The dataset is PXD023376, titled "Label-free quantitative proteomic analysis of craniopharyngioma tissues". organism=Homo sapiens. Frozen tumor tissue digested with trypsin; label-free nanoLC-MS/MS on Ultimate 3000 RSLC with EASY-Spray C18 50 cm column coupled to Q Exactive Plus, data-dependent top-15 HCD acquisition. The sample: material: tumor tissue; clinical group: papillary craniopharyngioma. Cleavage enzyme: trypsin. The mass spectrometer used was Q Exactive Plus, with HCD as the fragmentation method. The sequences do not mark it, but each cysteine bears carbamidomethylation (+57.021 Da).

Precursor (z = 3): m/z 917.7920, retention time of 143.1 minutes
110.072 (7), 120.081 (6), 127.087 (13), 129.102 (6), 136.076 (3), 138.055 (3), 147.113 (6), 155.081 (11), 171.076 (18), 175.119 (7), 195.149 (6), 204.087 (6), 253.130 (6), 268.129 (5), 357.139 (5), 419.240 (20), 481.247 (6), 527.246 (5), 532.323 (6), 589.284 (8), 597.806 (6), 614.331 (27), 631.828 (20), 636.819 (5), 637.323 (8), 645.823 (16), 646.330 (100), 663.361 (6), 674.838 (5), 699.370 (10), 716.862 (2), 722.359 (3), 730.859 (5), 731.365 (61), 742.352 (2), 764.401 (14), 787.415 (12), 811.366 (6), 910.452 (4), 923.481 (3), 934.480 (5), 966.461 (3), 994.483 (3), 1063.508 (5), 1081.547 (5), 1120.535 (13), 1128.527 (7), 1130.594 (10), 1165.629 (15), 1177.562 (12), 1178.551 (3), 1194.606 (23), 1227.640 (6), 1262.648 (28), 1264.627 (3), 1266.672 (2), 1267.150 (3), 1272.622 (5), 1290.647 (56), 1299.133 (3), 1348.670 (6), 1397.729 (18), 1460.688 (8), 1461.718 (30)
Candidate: GPP[+15.9949]GRP[+15.9949]GLP[+15.9949]GADGLP[+15.9949]GPP[+15.9949]GTM[+15.9949]LMLPFR
Conf.: medium
Marked peaks:
120.081 imm(F)
127.087 a2
155.081 b2
171.076 int(P[+15.9949]G)
175.119 y1
268.129 b3
357.139 int(P[+15.9949]GAD)
419.240 y3
481.247 b5
527.246 int(P[+15.9949]GADGL)
532.323 y4
589.284 b13(2+)
597.806 y10(2+)
614.331 y11-64(2+)
636.819 b14-18(2+)
645.823 b14(2+)
646.330 y11(2+)
663.361 y5
674.838 y12(2+)
699.370 y13-64(2+)
730.859 b16(2+)
731.365 y13(2+)
764.401 b8
923.481 y7
934.480 b10
994.483 y19(2+)
1081.547 y9
1120.535 b12
1130.594 y10-64
1177.562 b13
1194.606 y10
1262.648 a14
1267.150 y25-64(2+)
1272.622 b14-18
1290.647 b14
1299.133 y25(2+)
1348.670 y12
1397.729 y13-64
1461.718 y13